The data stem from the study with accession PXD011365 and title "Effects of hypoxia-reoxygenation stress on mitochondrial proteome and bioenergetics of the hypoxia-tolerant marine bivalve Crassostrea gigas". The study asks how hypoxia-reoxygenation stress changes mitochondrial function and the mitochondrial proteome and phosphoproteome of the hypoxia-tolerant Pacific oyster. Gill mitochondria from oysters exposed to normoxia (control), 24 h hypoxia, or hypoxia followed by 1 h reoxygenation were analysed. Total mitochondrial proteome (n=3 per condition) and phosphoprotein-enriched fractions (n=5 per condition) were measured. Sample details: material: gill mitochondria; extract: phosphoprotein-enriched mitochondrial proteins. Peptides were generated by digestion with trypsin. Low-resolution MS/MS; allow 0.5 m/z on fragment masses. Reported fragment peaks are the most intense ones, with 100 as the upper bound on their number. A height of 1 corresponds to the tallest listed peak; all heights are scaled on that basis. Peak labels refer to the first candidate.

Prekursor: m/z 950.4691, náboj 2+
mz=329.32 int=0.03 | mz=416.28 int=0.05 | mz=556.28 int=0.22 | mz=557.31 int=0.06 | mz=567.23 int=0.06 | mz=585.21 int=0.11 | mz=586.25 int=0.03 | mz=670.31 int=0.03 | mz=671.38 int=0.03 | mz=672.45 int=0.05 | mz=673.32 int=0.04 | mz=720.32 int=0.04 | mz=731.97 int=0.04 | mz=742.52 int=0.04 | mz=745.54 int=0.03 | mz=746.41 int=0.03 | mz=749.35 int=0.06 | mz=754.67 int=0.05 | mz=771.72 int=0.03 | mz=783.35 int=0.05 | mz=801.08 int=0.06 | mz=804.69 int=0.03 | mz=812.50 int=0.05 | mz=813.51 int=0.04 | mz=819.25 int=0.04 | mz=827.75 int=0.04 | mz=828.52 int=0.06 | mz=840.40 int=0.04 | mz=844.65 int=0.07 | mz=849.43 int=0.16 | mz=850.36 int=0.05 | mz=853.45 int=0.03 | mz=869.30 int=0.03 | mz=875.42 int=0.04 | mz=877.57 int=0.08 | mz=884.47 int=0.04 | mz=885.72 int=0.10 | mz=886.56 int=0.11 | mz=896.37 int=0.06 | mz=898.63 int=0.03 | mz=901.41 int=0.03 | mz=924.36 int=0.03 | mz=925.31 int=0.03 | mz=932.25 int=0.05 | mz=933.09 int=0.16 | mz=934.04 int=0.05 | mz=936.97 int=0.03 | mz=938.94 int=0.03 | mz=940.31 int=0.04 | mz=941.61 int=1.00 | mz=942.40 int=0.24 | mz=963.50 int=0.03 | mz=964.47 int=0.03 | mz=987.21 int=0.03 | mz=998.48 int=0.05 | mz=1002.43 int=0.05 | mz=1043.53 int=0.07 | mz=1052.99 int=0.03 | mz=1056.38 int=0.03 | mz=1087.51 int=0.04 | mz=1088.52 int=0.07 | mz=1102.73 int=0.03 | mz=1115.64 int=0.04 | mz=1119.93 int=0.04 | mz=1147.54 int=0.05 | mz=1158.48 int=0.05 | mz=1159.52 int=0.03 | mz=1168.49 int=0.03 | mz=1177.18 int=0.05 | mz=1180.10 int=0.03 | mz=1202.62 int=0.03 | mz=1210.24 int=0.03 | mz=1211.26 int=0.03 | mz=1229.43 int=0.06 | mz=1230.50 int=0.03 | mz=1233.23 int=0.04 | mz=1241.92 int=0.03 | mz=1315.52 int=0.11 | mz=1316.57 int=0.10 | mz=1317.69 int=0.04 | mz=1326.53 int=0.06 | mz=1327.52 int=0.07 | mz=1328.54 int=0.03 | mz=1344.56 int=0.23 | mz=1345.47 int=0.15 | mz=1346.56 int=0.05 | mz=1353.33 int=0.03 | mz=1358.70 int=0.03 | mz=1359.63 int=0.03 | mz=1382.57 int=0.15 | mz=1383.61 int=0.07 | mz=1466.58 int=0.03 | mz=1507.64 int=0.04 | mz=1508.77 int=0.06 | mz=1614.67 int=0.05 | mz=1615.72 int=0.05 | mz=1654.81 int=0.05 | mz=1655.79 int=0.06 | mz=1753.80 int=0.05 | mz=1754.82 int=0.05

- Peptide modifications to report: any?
  Nope.

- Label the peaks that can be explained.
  [(556.28, "y4"), (671.38, "y5 +D"), (1088.52, "y9"), (1202.62, "y10 +N"), (1315.52, "y11 +L"), (1614.67, "y14 +PSD"), (885.72, "y15²⁺ +R"), (585.21, "b5"), (940.31, "b8 +LNQ"), (1087.51, "b9 +F"), (1158.48, "b10 +A"), (1344.56, "b12 +AD"), (1507.64, "b13 +Y"), (1654.81, "b14 +F"), (567.23, "b5-H2O"), (1326.53, "b12-H2O"), (1327.52, "b12-NH3"), (670.31, "a6"), (877.57, "b15²⁺ or y15-NH3²⁺"), (941.61, "precursor-H2O²⁺"), (586.25, "b5 13C"), (1159.52, "b10 13C"), (1316.57, "y11 13C"), (1328.54, "b12-NH3 13C"), (1345.47, "b12 13C"), (1615.72, "y14 13C"), (1655.79, "b14 13C")]

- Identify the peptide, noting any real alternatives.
  1. ERPSDLNQFAADYFVK	confident

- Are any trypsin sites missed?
  Zero missed sites.

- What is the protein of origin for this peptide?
  cAMP-dependent protein kinase type II regulatory subunit (CGI_10014742, K1R158), residues 23 to 38 (other genes whose proteins hold it: 3).

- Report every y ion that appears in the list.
  y4, y5, y9, y10, y11, y14 and y15.

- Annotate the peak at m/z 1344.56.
  The m/z 1344.56 peak is b12, meaning the first 12 residues (ERPSDLNQFAAD), charge 1+.